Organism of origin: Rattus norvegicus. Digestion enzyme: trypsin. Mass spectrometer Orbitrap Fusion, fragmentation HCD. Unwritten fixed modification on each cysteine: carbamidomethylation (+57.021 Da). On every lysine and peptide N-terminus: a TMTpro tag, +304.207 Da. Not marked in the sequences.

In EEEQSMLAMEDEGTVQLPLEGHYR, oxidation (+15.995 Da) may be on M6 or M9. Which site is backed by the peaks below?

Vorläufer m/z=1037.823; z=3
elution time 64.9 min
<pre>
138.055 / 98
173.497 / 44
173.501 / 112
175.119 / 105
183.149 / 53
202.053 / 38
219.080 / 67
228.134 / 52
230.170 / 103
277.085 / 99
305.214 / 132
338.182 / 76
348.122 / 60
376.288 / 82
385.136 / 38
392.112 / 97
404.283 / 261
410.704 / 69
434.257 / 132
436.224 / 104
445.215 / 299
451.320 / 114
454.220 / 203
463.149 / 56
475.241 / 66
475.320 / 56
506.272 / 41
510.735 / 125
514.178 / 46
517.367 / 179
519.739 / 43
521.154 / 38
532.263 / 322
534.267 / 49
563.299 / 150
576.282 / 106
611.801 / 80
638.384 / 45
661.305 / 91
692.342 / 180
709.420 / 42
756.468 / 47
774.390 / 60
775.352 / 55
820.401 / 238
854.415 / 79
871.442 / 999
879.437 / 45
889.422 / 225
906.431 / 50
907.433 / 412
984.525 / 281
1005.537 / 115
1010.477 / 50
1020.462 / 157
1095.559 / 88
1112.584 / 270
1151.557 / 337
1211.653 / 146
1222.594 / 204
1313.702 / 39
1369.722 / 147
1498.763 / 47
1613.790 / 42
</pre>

The modification sits at M9, so the peptide is EEEQSMLAM[Oxidation]EDEGTVQLPLEGHYR. M9 fits b7+ at 1151.557 and b8+ at 1222.594; the alternative, M6, fails to.

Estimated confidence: 99%
Fragment matches: 175.119: y1+ | 219.080: int. SM | 228.134: int. VQ | 277.085: int. M[Oxidation]E | 305.214: whole tag | 338.182: y2+ | 348.122: int. AM[Oxidation]E | 392.112: int. M[Oxidation]ED | 434.257: b1+ | 436.224: y7++ | 463.149: int. AM[Oxidation]ED | 475.241: y3+ | 521.154: int. M[Oxidation]EDE | 532.263: y4+ | 534.267: int. PLEGH | 563.299: b2+ | 661.305: y5+ | 692.342: b3+ | 774.390: y6+ | 820.401: b4+ | 854.415: y7-NH3+ | 871.442: y7+ | 879.437: a5+ | 889.422: b5-H2O+ | 907.433: b5+ | 984.525: y8+ | 1020.462: b6-H2O+ | 1095.559: y9-NH3+ | 1112.584: y9+ | 1151.557: b7+ | 1211.653: y10+ | 1222.594: b8+ | 1369.722: y12+ | 1498.763: y13+ | 1613.790: y14+